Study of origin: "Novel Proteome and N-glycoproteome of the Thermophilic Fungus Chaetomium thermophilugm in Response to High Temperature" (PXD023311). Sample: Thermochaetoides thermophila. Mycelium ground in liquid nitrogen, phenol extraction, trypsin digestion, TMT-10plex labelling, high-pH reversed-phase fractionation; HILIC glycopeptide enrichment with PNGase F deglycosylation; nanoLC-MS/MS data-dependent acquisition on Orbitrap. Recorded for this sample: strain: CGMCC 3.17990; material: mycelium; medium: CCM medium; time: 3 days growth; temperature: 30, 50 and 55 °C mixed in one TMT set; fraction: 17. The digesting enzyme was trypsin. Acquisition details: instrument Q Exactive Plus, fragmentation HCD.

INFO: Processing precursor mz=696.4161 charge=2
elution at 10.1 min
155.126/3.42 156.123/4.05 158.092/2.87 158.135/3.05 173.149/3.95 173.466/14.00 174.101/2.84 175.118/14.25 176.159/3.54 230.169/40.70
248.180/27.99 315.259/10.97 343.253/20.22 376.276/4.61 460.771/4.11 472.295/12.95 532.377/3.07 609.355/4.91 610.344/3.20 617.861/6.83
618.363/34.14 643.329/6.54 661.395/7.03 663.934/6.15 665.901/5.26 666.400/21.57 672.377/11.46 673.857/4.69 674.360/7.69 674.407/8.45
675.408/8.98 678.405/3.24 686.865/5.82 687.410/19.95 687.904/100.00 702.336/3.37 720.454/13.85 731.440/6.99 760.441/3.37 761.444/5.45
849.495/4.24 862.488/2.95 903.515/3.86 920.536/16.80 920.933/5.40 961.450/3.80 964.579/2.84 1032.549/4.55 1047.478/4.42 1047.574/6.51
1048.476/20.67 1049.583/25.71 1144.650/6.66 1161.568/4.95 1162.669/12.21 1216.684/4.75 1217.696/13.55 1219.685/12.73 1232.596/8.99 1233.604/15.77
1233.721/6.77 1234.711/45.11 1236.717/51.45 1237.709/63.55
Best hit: [+229.1629]-LEAESTK[+229.1629]R, 0.99
Modifications: a TMT 6/10/11-plex tag on the N-terminus and a TMT 6/10/11-plex tag on K7 | Chemical formula: C54[13C]8H108N14[15N]2O19 | Calculated monoisotopic mass: 1390.8186 Da | Error: -0.7 ppm | Intensity explained: 40% | Bonds covered: 6 of 7 | Organism: Chaetomium thermophilum | Neutral mass: 1390.818 Da
Annotation: y1-NH3+ = 158.092; y1+ = 175.118; intact tag = 230.169; a1+ = 315.259; b1+ = 343.253; y6++ = 460.771; b2+ = 472.295; y2+ = 532.377; b7++ = 609.355; b4+ = 672.377; precursor-H2O++ = 687.410; precursor-NH3++ = 687.904; y4+ = 720.454; y5+ = 849.495; y6-NH3+ = 903.515; y6+ = 920.536; y7-NH3+ = 1032.549; y7+ = 1049.583; b7+ = 1217.696